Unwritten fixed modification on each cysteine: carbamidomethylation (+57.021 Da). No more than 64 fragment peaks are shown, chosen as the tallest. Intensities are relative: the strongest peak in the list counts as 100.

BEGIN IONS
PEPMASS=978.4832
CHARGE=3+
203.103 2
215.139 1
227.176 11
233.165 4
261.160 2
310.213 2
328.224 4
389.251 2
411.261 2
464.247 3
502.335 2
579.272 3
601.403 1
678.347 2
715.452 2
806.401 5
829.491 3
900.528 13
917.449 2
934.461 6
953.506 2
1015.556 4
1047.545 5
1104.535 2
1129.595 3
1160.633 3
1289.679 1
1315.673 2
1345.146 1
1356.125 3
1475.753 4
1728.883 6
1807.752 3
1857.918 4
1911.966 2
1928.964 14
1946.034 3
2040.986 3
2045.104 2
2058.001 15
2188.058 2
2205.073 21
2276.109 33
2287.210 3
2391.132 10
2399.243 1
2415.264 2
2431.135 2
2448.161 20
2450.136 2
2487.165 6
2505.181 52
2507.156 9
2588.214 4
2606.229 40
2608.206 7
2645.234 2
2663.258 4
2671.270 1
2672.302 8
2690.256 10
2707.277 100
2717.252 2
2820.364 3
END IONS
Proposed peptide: LITTGGDAFEAEREQWNDANNVLTIR - possible; else LITTGGDAFEAEREQWNDANNVLTLR - possible
Observed mass: 2932.428 Da
Matched peaks, taking the likeliest candidate:
internal TT: 203.103
internal IT: 215.139
b2: 227.176
b3-18: 310.213
b3: 328.224
y3: 389.251
b4-18: 411.261
y4: 502.335
y5: 601.403
y6: 715.452
y7: 829.491
y8: 900.528
y9: 1015.556
y10: 1129.595
y11: 1315.673
y24-18^2+: 1345.146
y14: 1728.883
y15: 1857.918
y16: 1928.964
y17-17: 2040.986
y17: 2058.001
y18-17: 2188.058
y18: 2205.073
y19: 2276.109
y20: 2391.132
y21-17: 2431.135
y21: 2448.161
y22-18: 2487.165
y22: 2505.181
y23-18: 2588.214
y23: 2606.229
y24-17: 2690.256
y24: 2707.277
y25: 2820.364

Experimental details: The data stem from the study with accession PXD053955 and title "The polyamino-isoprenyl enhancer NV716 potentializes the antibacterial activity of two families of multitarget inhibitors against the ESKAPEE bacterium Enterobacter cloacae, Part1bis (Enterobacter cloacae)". organism=Enterobacter cloacae. Sample details: strain: ATCC 23355; material: cell lysate; extract: streptavidin enrichment of click-labelled proteins. Proteins were digested with trypsin. Recorded on Q Exactive Plus. Processing: isotope clusters collapsed and converted to charge 1; other peaks left as measured.